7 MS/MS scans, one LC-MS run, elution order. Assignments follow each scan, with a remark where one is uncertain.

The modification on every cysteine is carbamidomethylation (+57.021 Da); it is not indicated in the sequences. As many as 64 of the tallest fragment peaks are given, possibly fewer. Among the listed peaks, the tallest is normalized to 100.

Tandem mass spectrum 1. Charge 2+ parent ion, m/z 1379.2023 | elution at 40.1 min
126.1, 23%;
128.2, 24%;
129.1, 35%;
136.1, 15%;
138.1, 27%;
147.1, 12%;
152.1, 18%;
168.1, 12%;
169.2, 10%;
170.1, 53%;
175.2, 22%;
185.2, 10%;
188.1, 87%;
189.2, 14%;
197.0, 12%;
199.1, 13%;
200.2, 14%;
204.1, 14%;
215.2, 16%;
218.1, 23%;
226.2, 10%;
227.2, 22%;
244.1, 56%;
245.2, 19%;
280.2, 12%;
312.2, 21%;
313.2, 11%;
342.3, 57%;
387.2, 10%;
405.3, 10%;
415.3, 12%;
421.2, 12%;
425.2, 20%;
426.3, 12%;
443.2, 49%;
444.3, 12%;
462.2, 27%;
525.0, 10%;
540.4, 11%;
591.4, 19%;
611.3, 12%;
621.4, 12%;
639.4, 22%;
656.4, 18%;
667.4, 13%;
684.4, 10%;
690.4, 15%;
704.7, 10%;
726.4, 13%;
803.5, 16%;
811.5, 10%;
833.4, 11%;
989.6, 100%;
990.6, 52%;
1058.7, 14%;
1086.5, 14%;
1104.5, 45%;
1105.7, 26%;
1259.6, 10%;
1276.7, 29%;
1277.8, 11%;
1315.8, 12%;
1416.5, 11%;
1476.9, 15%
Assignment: KLPEDTPVTAQTSIGDN[Deamidated]GEIVESTVR, probability 0.90
PTMs: deamidation on N17
Backbone bonds with an ion: 10 of 25
Species: Escherichia coli
Matched peaks: 175.2 (y1), 462.2 (y4), 591.4 (y5), 690.4 (y6), 803.5 (y7), 989.6 (y9), 1104.5 (y10), 1276.7 (y12), 1476.9 (y14), 684.4 (b6), 1259.6 (y12-NH3), 667.4 (b6-NH3), 656.4 (a6), 990.6 (y9 M+1), 1105.7 (y10 M+1), 1277.8 (y12 M+1)

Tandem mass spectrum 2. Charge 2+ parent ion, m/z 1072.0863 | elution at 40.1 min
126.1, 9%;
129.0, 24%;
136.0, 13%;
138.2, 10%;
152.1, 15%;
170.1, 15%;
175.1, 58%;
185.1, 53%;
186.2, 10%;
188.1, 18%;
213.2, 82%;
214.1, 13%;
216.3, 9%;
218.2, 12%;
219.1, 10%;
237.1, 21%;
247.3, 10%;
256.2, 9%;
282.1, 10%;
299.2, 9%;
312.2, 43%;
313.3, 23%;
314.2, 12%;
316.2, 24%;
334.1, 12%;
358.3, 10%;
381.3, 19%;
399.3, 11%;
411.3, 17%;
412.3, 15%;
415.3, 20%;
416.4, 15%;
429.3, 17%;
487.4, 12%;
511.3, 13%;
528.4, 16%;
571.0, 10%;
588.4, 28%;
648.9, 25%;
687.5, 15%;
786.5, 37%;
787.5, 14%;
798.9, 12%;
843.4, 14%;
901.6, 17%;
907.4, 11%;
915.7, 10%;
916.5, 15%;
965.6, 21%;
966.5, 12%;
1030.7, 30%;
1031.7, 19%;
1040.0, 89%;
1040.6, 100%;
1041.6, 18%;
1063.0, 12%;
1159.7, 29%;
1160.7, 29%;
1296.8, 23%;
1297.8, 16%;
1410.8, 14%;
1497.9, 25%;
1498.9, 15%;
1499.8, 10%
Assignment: IVVFSVSNHEEDVVTALKR via the M+1 peak, probability 0.99
PTMs: none
Backbone bonds with an ion: 15 of 18
Species: Escherichia coli
Matched peaks: 175.1 (y1), 416.4 (y3), 487.4 (y4), 588.4 (y5), 687.5 (y6), 786.5 (y7), 901.6 (y8), 1030.7 (y9), 1159.7 (y10), 1296.8 (y11), 648.9 (y11 2+), 1410.8 (y12), 1497.9 (y13), 798.9 (y14 2+), 213.2 (b2), 312.2 (b3), 399.3 (y3-NH3), 528.4 (b5-H2O), 185.1 (a2), 965.6 (b9-H2O or y17 2+), 787.5 (y7 M+1), 1031.7 (y9 M+1), 1297.8 (y11 M+1), 1498.9 (y13 M+1)

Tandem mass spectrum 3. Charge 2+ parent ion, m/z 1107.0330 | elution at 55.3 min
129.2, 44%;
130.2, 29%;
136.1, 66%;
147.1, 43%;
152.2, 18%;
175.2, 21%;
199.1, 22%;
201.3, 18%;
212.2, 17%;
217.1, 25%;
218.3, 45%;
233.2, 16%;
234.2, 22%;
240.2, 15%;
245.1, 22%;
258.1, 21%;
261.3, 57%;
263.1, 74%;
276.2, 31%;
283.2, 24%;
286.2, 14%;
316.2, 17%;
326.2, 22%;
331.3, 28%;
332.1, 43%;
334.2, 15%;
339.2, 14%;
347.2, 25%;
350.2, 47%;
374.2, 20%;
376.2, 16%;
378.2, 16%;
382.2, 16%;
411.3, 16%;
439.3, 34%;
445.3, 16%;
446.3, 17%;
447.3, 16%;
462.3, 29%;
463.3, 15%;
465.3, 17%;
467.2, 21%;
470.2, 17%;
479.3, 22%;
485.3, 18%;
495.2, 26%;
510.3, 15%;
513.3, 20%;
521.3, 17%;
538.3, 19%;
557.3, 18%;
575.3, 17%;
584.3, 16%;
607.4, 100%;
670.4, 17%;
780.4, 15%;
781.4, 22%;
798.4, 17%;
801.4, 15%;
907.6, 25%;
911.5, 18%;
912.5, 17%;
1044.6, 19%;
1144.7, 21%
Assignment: M[Oxidation]DSYVDLLQSHGGSMIMLAK via the M+1 peak, probability 0.98
PTMs: oxidation on M1
Backbone bonds with an ion: 10 of 19
Species: Escherichia coli
Matched peaks: 147.1 (y1), 218.3 (y2), 331.3 (y3), 462.3 (y4), 575.3 (y5), 907.6 (y9), 1044.6 (y10), 263.1 (b2), 350.2 (b3), 513.3 (b4), 129.2 (y1-H2O), 445.3 (y4-NH3), 245.1 (b2-H2O), 332.1 (b3-H2O), 495.2 (b4-H2O), 485.3 (a4), 584.3 (a5), 136.1 (imm(Y))

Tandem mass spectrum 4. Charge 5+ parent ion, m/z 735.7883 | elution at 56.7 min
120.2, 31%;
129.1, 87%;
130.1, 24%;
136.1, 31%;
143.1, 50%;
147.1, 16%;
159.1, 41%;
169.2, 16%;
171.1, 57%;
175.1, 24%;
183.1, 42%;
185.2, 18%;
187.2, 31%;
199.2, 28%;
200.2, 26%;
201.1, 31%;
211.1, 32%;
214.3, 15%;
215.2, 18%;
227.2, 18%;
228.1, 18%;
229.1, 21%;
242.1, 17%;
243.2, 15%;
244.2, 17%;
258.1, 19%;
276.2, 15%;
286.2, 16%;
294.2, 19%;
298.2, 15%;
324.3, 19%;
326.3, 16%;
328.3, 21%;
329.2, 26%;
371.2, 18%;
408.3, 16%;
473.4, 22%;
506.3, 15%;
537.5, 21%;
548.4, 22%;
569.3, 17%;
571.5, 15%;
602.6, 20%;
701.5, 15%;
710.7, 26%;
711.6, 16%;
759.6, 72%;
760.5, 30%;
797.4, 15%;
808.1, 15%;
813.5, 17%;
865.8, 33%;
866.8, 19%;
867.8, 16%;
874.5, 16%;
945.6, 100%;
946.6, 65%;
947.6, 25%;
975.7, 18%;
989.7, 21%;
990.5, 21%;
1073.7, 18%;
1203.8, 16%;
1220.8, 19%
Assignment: VAAGEPLLAQQHIEGHYQVDPSLFKPNADFLLR via the M+1 peak, probability 0.70; or something else, probability 0.30
Matched peaks: 175.1 (y1), 201.1 (y3 2+), 548.4 (y4), 945.6 (y8), 473.4 (y8 2+), 1073.7 (y9), 537.5 (y9 2+), 1220.8 (y10), 759.6 (y13 2+), 171.1 (b2), 242.1 (b3), 1203.8 (y10-NH3), 143.1 (a2), 120.2 (imm(F)), 136.1 (imm(Y)), 946.6 (y8 M+1)

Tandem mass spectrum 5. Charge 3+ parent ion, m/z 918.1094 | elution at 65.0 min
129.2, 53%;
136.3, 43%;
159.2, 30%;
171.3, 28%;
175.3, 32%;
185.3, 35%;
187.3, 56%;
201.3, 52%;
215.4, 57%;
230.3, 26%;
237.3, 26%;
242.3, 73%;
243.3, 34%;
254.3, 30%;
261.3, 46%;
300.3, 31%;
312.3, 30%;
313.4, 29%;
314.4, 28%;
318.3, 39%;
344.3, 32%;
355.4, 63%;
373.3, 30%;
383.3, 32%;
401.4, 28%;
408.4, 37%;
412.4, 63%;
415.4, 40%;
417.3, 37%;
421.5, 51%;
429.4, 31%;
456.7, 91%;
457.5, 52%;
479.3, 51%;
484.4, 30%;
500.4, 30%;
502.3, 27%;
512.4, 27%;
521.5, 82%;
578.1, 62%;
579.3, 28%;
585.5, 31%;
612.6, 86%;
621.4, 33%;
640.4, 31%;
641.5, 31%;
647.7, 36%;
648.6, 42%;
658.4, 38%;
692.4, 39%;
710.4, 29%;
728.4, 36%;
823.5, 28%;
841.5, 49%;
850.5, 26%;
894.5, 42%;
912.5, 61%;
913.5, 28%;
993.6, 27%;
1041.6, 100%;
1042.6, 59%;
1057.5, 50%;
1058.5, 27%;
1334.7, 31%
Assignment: HVN[Deamidated]GTMSLAELSAAALQYSDNVAM[Oxidation]NK, probability 0.80; or something else, probability 0.20
Matched peaks: 261.3 (y2), 408.4 (y3), 479.3 (y4), 692.4 (y6), 894.5 (y8), 1057.5 (y9), 237.3 (b2), 728.4 (b7), 841.5 (b8), 421.5 (b8 2+), 1041.6 (b10), 521.5 (b10 2+), 578.1 (b11 2+), 621.4 (b12 2+), 129.2 (y1-H2O), 710.4 (b7-H2O), 823.5 (b8-H2O), 512.4 (b10-H2O 2+), 136.3 (imm(Y)), 1042.6 (b10 M+1), 1058.5 (y9 M+1)

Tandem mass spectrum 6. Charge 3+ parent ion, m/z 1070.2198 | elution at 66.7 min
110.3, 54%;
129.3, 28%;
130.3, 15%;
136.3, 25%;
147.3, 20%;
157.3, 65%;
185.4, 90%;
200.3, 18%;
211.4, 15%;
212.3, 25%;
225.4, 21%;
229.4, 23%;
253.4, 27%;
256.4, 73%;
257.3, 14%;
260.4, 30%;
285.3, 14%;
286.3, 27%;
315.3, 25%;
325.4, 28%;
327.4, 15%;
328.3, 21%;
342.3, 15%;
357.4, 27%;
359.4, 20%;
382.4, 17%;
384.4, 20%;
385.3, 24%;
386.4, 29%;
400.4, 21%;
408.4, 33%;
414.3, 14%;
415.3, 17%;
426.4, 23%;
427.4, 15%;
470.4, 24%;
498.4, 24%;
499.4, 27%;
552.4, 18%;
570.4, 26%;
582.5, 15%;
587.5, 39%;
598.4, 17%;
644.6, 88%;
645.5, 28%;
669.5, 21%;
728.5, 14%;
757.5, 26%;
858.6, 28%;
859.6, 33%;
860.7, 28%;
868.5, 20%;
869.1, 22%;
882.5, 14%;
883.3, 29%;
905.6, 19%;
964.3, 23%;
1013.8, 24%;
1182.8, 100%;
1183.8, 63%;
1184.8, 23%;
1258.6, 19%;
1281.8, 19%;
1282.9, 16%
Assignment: ALAAGADVVHFDVMDNHYVPNLTIGPMVLK via the M+1 peak, probability 0.85; or something else, probability 0.15
PTMs: none
Backbone bonds with an ion: 16 of 29
Species: Escherichia coli
Matched peaks: 147.3 (y1), 260.4 (y2), 359.4 (y3), 587.5 (y5), 644.6 (y6), 858.6 (y8), 1182.8 (y11), 1281.8 (y12), 185.4 (b2), 256.4 (b3), 327.4 (b4), 384.4 (b5), 570.4 (b7), 669.5 (b8), 905.6 (b10), 882.5 (b17 2+), 964.3 (b18 2+), 1013.8 (b19 2+), 129.3 (y1-H2O), 342.3 (y3-NH3), 552.4 (b7-H2O), 157.3 (a2), 110.3 (imm(H)), 136.3 (imm(Y)), 645.5 (y6 M+1), 1183.8 (y11 M+1)

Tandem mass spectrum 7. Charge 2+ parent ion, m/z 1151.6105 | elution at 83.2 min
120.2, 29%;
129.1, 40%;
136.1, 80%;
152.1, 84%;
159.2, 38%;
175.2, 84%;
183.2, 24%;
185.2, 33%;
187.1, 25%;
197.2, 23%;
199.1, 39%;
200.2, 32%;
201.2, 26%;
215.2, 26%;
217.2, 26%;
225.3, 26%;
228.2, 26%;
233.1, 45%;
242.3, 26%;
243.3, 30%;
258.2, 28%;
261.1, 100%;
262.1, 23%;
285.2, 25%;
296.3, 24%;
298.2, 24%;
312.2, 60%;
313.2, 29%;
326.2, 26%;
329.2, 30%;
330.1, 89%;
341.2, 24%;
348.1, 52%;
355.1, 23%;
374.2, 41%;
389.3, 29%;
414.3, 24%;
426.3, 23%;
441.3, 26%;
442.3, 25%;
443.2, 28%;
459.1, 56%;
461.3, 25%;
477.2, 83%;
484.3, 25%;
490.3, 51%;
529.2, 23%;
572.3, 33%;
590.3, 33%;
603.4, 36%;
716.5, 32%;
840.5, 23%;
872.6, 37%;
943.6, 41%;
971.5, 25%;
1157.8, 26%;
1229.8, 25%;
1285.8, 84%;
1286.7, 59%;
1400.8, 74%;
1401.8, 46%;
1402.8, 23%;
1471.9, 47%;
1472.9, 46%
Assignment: ESMEIIQAN[Deamidated]GATLAGVLISLDR, probability 0.90
PTMs: deamidation on N9
Backbone bonds with an ion: 14 of 21
Species: Escherichia coli
Matched peaks: 175.2 (y1), 490.3 (y4), 603.4 (y5), 716.5 (y6), 872.6 (y8), 943.6 (y9), 1157.8 (y11), 1285.8 (y13), 1400.8 (y14), 1471.9 (y15), 217.2 (b2), 348.1 (b3), 477.2 (b4), 590.3 (b5), 199.1 (b2-H2O), 330.1 (b3-H2O), 459.1 (b4-H2O), 572.3 (b5-H2O), 1286.7 (y13 M+1), 1401.8 (y14 M+1), 1472.9 (y15 M+1)

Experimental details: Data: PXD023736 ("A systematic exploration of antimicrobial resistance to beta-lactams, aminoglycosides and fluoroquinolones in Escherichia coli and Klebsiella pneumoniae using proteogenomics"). Organism of origin: Escherichia coli. Experimental condition: material: cell pellet; medium: Mueller-Hinton II broth; time: overnight culture. Proteins were proteolysed with trypsin. Instrument: Orbitrap Fusion Lumos, HCD. Fragments were measured at unit resolution, so match them within 0.5 m/z.